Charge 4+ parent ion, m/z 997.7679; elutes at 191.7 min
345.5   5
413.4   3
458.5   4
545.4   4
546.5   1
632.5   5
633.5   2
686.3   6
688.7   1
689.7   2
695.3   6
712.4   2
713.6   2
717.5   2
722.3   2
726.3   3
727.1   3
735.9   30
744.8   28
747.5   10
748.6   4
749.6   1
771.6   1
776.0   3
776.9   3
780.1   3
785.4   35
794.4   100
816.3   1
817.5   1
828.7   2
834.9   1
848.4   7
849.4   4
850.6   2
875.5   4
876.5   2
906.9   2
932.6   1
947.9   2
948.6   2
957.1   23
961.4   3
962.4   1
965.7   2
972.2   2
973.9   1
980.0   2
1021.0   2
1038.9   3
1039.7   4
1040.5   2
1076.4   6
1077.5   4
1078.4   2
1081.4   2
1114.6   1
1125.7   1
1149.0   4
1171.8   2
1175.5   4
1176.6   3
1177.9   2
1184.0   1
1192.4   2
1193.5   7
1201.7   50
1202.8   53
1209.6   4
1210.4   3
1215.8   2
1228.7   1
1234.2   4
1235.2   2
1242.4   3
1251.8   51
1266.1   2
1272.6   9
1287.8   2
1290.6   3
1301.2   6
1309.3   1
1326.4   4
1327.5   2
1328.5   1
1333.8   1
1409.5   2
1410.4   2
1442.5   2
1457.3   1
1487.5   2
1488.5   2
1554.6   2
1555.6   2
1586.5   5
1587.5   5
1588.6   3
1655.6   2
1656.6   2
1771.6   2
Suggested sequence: DDK(tmt)ESAPISDTVVPEVPQLTDLSFVDITDSSIGLR, probability 99%
PTMs: a TMT 6/10/11-plex tag on K3; Elemental formula: C171[13C]4H284N41[15N]O63; Calculated monoisotopic mass: 3987.0415 Da; Precursor mass error: +0.3 ppm; Intensity explained: 41%; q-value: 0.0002; Protein's organism: Mus musculus
Fragment assignments: 458.5 -> y4, 545.4 -> y5, 546.5 -> y5 M+1, 632.5 -> y6, 633.5 -> y6 M+1, 735.9 -> b12-H2O^2 or b12-NH3^2, 744.8 -> b12^2, 747.5 -> y7, 748.6 -> y7 M+1, 794.4 -> b13^2, 848.4 -> y8, 849.4 -> y8 M+1, 875.5 -> b6, 876.5 -> b6 M+1, 1201.7 -> y22^2

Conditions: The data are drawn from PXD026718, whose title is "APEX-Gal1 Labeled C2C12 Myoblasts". Origin (species): Mus musculus. Sample conditions: strain: C2C12; material: myoblast cells; treatment: APEX-galectin-1 proximity labeling; extract: streptavidin enrichment of biotinylated proteins. Proteolytic enzyme: trypsin. Mass spectrometer Orbitrap Fusion, fragmentation CID. The fragment scans are low resolution (about ±0.5 m/z).